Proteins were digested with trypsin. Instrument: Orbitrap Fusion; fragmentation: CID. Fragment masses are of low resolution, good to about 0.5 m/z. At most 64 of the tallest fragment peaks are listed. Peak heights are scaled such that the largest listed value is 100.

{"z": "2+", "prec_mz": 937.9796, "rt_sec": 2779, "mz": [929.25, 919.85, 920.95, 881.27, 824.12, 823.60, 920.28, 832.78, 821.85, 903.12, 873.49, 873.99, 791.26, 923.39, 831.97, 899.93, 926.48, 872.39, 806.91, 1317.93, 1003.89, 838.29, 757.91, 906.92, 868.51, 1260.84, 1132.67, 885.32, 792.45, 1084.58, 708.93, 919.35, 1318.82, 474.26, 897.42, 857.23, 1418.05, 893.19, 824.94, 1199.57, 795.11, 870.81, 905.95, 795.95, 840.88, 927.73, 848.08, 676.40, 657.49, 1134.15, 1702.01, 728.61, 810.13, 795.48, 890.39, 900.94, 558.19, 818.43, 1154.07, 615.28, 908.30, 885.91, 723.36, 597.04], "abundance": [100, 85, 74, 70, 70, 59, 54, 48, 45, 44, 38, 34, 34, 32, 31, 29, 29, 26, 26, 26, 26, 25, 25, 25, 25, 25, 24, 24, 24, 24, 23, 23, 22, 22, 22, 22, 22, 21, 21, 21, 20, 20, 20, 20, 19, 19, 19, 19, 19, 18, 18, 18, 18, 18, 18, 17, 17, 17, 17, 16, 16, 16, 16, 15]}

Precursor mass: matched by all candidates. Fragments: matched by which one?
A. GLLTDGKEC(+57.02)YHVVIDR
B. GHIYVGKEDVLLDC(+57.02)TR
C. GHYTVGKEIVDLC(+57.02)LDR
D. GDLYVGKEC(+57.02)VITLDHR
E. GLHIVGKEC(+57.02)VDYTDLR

It's C: GHYTVGKEIVDLC(+57.02)LDR.

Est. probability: 0.99
Annotated peaks: y5 (676.40), y6 +D (791.26), y7 +V (890.39), y9 +EI (1132.67), y10 +K (1260.84), y11 +G (1317.93), y12++ +V (708.93), b6 (615.28), b8 +KE (872.39), b10 +IV (1084.58), b11 +D (1199.57), y7-NH3 (873.49), p-H2O++ (929.25), y11 iso1 (1318.82)